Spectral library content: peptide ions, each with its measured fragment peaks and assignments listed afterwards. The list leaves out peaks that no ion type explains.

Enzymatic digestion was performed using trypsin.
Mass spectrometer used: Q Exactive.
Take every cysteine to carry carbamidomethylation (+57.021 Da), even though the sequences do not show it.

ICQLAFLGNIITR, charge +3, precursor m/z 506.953
158.092 ... 5.8 y1-NH3
175.119 ... 33.0 y1
259.140 ... 9.3 y2-NH3
276.166 ... 25.5 y2
285.155 ... 19.3 LGN internal
289.096 ... 10.7 CQ internal
389.251 ... 68.9 y3
402.180 ... 43.0 b3
473.217 ... 27.1 CQLA internal
502.336 ... 23.3 y4
586.301 ... 25.2 b5
616.377 ... 31.0 y5
656.373 ... 35.6 y6-NH3
673.399 ... 100.0 y6
733.369 ... 10.2 b6
786.480 ... 24.5 y7
Estimated probability: 99%

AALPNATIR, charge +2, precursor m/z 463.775
175.119 ... 13.0 y1
211.144 ... 4.6 LP internal
212.103 ... 9.4 PN internal
256.166 ... 4.3 b3
283.140 ... 4.1 PNA internal
288.204 ... 3.3 y2
336.196 ... 19.8 y6 2+
389.251 ... 5.1 y3
460.289 ... 13.1 y4
557.307 ... 5.1 y5-NH3
574.332 ... 23.9 y5
654.357 ... 4.1 y6-NH3
671.385 ... 100.0 y6
784.472 ... 4.9 y7
Estimated probability: 99%